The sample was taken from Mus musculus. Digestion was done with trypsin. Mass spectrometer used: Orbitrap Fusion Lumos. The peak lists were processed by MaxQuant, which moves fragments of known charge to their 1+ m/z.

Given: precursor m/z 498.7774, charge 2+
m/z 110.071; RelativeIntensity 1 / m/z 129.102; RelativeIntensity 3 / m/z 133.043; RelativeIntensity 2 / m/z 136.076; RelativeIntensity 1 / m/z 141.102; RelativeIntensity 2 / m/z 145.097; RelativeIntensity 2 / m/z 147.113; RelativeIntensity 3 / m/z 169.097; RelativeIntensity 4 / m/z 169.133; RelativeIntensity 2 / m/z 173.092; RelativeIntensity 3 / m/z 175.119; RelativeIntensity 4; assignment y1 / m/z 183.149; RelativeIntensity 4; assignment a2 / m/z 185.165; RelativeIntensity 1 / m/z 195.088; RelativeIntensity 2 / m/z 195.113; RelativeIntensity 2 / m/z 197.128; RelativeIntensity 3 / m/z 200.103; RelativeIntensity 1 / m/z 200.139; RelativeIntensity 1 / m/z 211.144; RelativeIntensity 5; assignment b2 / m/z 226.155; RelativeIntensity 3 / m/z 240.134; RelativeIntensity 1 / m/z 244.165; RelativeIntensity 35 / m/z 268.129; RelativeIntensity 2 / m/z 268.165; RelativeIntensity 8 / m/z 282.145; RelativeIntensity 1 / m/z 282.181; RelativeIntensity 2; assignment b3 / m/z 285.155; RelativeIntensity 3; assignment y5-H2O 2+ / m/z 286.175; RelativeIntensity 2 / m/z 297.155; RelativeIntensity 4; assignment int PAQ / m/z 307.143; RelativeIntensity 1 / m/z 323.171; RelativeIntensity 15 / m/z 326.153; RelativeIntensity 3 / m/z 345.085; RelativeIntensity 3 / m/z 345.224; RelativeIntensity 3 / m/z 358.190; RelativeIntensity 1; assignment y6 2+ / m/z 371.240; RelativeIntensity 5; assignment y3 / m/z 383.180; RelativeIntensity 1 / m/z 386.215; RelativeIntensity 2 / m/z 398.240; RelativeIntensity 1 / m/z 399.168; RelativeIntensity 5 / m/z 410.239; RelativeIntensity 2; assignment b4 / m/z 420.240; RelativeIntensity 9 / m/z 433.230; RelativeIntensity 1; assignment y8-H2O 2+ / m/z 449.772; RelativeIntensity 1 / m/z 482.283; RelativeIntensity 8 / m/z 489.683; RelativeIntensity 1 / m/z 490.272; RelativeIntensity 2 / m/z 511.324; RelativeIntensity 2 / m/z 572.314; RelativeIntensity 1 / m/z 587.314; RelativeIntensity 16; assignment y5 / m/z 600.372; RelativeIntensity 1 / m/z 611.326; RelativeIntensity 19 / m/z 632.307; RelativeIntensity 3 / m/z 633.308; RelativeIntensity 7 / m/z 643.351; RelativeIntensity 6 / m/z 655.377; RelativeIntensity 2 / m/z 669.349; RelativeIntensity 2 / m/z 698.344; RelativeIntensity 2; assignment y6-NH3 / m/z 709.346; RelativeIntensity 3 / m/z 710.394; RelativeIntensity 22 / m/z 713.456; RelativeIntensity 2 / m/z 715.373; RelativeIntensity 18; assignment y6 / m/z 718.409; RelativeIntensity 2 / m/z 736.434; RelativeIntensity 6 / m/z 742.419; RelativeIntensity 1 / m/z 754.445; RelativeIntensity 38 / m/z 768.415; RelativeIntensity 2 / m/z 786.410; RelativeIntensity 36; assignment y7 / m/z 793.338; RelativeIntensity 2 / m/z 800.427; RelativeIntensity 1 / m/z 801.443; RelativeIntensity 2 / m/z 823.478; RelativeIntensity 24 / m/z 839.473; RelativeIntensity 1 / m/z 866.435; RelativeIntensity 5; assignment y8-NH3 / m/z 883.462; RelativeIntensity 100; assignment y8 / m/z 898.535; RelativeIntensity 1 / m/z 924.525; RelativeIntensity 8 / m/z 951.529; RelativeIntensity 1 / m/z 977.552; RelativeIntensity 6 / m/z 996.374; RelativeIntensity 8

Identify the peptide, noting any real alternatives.
LPAQSEPVR, 0.99

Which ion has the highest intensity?
The peak at m/z 883.462 belongs to y8, i.e. the last 8 residues (PAQSEPVR), charge 1+.